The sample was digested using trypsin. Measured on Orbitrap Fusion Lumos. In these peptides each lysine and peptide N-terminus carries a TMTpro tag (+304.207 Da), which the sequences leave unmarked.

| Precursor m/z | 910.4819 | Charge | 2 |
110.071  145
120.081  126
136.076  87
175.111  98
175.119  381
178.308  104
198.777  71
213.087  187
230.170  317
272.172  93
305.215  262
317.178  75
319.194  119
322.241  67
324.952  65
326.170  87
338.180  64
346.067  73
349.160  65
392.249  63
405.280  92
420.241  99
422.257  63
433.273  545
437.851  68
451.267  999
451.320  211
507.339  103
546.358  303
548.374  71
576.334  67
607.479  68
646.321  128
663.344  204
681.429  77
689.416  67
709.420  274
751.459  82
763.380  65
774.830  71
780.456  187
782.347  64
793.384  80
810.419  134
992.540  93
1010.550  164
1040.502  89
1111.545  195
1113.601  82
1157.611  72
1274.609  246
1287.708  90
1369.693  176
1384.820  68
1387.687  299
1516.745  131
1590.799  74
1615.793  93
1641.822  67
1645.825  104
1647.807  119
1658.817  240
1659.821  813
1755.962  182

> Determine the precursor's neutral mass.
With 1.00728 as the proton mass, (m/z − 1.00728) × 2 = 1818.949 Da.

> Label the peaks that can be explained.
{"175.119": "y1 +R", "338.180": "y2 +Y", "451.267": "y3 +L", "663.344": "y5 +PD", "810.419": "y6 +F", "1040.502": "y8 +ET", "1111.545": "y9 +A", "1274.609": "y10 +Y", "1387.687": "y11 +L", "433.273": "b1 +Q", "546.358": "b2 +L", "709.420": "b3 +Y", "780.456": "b4 +A", "1010.550": "b6 +ET", "1157.611": "b7 +F", "1369.693": "b9 +PD", "1645.825": "b11 +LY", "646.321": "y5-NH3", "793.384": "y6-NH3", "992.540": "b6-H2O", "405.280": "a1", "681.429": "a3", "213.087": "internal PD", "326.170": "internal PDL", "120.081": "F immonium", "136.076": "Y immonium", "305.215": "cleaved tag"}

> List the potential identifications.
QLYAETFPDLYR
Chance of being right: 99%

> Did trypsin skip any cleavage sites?
Zero missed sites.

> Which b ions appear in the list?
b1, b2, b3, b4, b6, b7, b9 and b11.

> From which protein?
Dynein axonemal heavy chain 5 (Dnah5, Q8VHE6), residues 2423 to 2434.

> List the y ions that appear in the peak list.
y1, y2, y3, y5, y6, y8, y9, y10 and y11.